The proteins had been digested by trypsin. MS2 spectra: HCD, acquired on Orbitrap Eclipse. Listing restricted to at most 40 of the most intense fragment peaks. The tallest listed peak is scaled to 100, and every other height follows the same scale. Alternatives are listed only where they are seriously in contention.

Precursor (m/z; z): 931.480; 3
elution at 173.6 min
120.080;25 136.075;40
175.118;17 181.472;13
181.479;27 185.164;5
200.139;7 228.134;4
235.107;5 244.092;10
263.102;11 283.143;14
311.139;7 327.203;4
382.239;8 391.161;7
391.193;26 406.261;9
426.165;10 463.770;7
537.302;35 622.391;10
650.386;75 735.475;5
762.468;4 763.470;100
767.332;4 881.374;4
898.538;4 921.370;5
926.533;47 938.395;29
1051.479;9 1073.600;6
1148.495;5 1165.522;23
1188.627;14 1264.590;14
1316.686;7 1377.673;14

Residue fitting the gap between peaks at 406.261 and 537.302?
The residue mass of methionine (M) is 131.040, which matches the gap of 131.041.

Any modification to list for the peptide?
Yes, it bears a TMTpro tag on the N-terminus.

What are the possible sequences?
(tmtpro)-TMIIYFDQVLVNIGNNFDSER (0.99)

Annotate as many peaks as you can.
120.080: Imm-F, 136.075: Imm-Y, 175.118: y1, 200.139: int QV-CO, 228.134: int QV, 235.107: int FD-CO, 244.092: int DQ, 263.102: int FD, 283.143: int YF-CO, 311.139: int YF, 327.203: int LVN, 391.161: int FDQ, 391.193: y3, 406.261: b1, 426.165: int YFD, 537.302: b2, 622.391: a3, 650.386: b3, 735.475: a4, 763.470: b4, 767.332: y6, 881.374: y7, 898.538: a5, 921.370: y8-NH3, 926.533: b5, 938.395: y8, 1051.479: y9, 1073.600: b6, 1148.495: y10-NH3, 1165.522: y10, 1188.627: b7, 1264.590: y11, 1316.686: b8, 1377.673: y12

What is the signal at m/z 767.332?
Peak m/z 767.332 -> y6: the last 6 residues (NFDSER), charge 1+.

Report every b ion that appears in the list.
b1, b2, b3, b4, b5, b6, b7 and b8.